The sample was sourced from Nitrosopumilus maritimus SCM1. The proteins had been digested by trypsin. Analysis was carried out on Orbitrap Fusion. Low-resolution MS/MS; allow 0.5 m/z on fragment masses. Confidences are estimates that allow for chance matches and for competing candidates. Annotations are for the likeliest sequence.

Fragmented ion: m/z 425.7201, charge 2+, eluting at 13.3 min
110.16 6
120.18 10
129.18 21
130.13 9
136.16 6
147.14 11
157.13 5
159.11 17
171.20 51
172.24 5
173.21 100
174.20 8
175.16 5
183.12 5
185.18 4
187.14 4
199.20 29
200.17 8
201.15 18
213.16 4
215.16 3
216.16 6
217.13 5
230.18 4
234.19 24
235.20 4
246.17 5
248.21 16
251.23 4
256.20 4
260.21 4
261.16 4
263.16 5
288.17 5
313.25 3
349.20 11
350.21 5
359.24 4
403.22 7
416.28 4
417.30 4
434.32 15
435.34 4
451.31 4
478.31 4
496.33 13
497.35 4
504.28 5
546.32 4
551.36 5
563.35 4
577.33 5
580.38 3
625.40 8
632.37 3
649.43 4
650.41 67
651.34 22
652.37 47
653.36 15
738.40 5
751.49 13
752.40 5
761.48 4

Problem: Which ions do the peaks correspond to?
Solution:
m/z 147.14: y1 +K
m/z 248.21: y2 +T
m/z 434.32: y3 +W
m/z 563.35: y4 +E
m/z 650.41: y5 +S
m/z 201.15: b2 +SL
m/z 288.17: b3 +S
m/z 129.18: y1-H2O
m/z 230.18: y2-H2O
m/z 416.28: y3-H2O
m/z 546.32: y4-NH3
m/z 632.37: y5-H2O
m/z 183.12: b2-H2O
m/z 173.21: a2
m/z 260.21: a3
m/z 159.11: immonium W
m/z 435.34: y3 iso1
m/z 651.34: y5 iso1

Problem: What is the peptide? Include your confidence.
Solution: SLSEWTK, probability 99%

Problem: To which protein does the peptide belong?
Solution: 3-hydroxy-3-methylglutaryl coenzyme A reductase (Nmar_1560, A9A5X8), residues 296 to 302.

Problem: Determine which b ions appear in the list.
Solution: b2 and b3.

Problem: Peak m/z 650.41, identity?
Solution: m/z 650.41 = y5; the last 5 residues (SEWTK), charge 1+.